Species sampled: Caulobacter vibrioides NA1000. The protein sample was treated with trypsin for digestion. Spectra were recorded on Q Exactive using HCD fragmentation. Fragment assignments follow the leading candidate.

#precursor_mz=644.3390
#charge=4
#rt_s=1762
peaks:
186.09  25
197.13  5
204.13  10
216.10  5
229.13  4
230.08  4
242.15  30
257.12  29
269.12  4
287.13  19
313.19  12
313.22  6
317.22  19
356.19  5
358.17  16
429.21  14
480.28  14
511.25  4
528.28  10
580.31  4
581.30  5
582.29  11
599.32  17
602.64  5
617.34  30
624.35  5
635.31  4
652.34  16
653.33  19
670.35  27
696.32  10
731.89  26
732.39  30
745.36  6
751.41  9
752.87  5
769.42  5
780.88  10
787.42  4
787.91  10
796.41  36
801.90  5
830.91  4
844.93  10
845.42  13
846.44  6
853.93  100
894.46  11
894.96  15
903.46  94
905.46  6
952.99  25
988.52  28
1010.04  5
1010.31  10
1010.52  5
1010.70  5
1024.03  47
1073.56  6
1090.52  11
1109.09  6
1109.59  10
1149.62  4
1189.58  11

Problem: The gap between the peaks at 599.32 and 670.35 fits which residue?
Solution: Difference 71.03, in line with alanine (A) (residue mass 71.04).

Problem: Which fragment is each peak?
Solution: 204.13 (y2) | 317.22 (y3) | 480.28 (y4) | 617.34 (y5) | 624.35 (y10++) | 731.89 (y12++) | 796.41 (y13++) | 853.93 (y14++) | 903.46 (y15++) | 602.64 (y15+++) | 952.99 (y16++) | 988.52 (y17++) | 1024.03 (y18++) | 1073.56 (y19++) | 1109.09 (y20++) | 287.13 (b3) | 358.17 (b4) | 429.21 (b5) | 528.28 (b6) | 599.32 (b7) | 670.35 (b8) | 769.42 (b9) | 787.42 (y13-H2O++) | 787.91 (y13-NH3++) | 844.93 (y14-H2O++) | 845.42 (y14-NH3++) | 894.46 (y15-H2O++) | 894.96 (y15-NH3++) | 269.12 (b3-H2O) | 511.25 (b6-NH3) | 581.30 (b7-H2O) | 582.29 (b7-NH3) | 652.34 (b8-H2O) | 653.33 (b8-NH3) | 751.41 (b9-H2O) | 186.09 (internal NA) | 216.10 (internal TN) | 242.15 (internal AAV) | 257.12 (internal NAA) | 313.19 (internal AAVA) | 356.19 (internal NAAV) | 732.39 (y12++ isotope) | 1109.59 (y20++ isotope)

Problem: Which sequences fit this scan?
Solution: ATNAAVAAVVDESQVFRIDHYLGK
Estimated confidence: 0.99

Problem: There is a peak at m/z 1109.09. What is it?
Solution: m/z 1109.09: y20++, the last 20 residues (AVAAVVDESQVFRIDHYLGK), charge 2+.

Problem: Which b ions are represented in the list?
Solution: b3, b4, b5, b6, b7, b8 and b9.

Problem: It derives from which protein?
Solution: Glucose-6-phosphate 1-dehydrogenase (zwf, A0A0H3C940), residues 158 to 181.

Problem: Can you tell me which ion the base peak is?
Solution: The peak at m/z 853.93 is assigned to y14++, which represents the last 14 residues (DESQVFRIDHYLGK), charge 2+.